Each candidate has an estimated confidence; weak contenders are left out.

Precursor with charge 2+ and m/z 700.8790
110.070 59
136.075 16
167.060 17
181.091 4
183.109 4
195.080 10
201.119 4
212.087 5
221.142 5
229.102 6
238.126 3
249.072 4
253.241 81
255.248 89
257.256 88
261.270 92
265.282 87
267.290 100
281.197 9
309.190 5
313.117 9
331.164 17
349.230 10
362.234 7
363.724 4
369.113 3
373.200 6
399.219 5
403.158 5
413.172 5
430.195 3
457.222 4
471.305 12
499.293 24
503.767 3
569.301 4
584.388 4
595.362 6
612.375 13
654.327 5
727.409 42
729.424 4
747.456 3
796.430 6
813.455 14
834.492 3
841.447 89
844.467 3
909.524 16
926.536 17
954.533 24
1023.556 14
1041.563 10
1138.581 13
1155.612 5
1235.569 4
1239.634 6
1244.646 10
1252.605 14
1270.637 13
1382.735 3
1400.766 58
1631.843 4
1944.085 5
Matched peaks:
m/z 110.070: immonium H
m/z 362.234: b1
m/z 430.195: y4-NH3
m/z 471.305: a2
m/z 499.293: b2
m/z 569.301: b8-H2O 2+
m/z 584.388: a3
m/z 612.375: b3
m/z 727.409: b4
m/z 813.455: a5
m/z 841.447: b5
m/z 926.536: a6
m/z 954.533: b6
m/z 1023.556: b7-H2O
m/z 1041.563: b7
m/z 1138.581: b8-NH3
m/z 1155.612: b8
m/z 1252.605: b9-NH3
Peptide: (tmtpro)-GHLDNISNNL 99%
PTMs: a TMTpro tag on the N-terminus; Monoisotopic mass: 1399.7380 Da; Precursor error: +3.9 ppm; Intensity explained: 30%; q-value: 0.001; Neutral mass: 1399.743 Da; Specificity: one end was not made by the enzyme

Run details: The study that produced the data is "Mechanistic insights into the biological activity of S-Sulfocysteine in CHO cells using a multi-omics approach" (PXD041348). Source species: Cricetulus griseus. The sample: run type: fraction series; strain: CHO-K1 GS; material: cells; extract: tryptic peptides, high pH reversed-phase fraction; fraction: fraction 2. Digestion was done with trypsin. Acquired on timsTOF Pro.